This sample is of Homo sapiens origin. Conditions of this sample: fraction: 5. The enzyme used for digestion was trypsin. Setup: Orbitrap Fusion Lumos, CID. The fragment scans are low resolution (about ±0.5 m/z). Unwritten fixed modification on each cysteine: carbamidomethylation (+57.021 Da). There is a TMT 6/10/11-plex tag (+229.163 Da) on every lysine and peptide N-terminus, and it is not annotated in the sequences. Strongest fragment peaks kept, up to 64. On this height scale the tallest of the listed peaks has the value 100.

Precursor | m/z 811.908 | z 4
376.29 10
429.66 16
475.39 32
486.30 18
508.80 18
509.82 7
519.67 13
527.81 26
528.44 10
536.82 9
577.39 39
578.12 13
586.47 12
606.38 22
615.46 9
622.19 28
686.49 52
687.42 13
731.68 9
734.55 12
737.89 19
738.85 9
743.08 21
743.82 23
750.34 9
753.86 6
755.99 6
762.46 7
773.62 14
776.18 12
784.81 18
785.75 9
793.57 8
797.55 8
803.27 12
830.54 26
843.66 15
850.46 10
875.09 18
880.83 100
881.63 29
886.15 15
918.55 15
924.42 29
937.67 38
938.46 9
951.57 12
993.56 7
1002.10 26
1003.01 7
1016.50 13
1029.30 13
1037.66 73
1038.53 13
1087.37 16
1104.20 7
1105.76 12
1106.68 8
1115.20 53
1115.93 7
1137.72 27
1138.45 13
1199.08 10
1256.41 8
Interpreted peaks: 376.29 y1, 429.66 b5++, 475.39 y2, 486.30 b6++, 508.80 y7++, 536.82 b7++, 586.47 b8++, 606.38 y3, 686.49 b10++, 734.55 y4, 737.89 y10++, 743.08 b11++, 773.62 y11++, 793.57 b12++, 830.54 y12++ or y5-H2O, 850.46 b13++, 880.83 y13++, 886.15 b14++, 937.67 y14++, 1002.10 y15++, 1016.50 y7, 1037.66 y16++, 1087.37 y17++, 1115.20 b17++, 1137.72 y18++, 1199.08 b19++, 1256.41 b20++
Rank 1: AYHEQLTVAEITNACFEPANQMVK + a sodium ion in place of a proton (+21.982 Da) (site open), 90%
Protein match: Tubulin alpha-1C chain (TUBA1C, Q9BQE3)